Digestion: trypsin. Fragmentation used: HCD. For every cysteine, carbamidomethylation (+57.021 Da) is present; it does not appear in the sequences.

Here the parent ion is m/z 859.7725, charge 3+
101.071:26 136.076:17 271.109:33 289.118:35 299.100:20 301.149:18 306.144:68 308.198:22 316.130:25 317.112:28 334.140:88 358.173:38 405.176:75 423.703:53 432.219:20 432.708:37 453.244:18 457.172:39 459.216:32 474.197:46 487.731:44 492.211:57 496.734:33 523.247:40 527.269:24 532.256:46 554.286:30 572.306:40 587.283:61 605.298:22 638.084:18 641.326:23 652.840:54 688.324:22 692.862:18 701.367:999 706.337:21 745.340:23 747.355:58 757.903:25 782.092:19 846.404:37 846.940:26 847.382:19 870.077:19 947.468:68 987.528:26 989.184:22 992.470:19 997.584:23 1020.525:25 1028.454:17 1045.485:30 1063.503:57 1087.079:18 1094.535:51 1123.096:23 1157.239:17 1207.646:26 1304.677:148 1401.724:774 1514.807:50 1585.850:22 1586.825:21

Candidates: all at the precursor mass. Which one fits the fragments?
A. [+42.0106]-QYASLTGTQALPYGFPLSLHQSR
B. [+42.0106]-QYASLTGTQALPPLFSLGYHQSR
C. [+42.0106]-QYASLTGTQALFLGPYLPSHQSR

B - [+42.0106]-QYASLTGTQALPPLFSLGYHQSR. Totals of matched b and y ions: 16 for A, 19 for B and 14 for C.

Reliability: 0.99
Fragment assignments: 101.071 is immonium Q | 136.076 is immonium Y | 301.149 is int(TQA) | 306.144 is a2 | 308.198 is int(LPP) | 316.130 is b2-18 | 317.112 is b2-17 | 334.140 is b2 | 358.173 is int(GTQA) | 405.176 is b3 | 474.197 is b4-18 | 492.211 is b4 | 527.269 is y4 | 587.283 is b5-18 | 605.298 is b5 | 652.840 is y11^2 | 688.324 is b6-18 | 692.862 is y12-17^2 | 701.367 is y12^2 | 706.337 is b6 | 747.355 is y6 | 757.903 is y13^2 | 846.404 is b8-18 | 847.382 is b8-17 | 947.468 is y8 | 992.470 is b9 | 1045.485 is b10-18 | 1063.503 is b10 | 1087.079 is y20^2 | 1094.535 is y9 | 1304.677 is y11 | 1401.724 is y12 | 1514.807 is y13 | 1585.850 is y14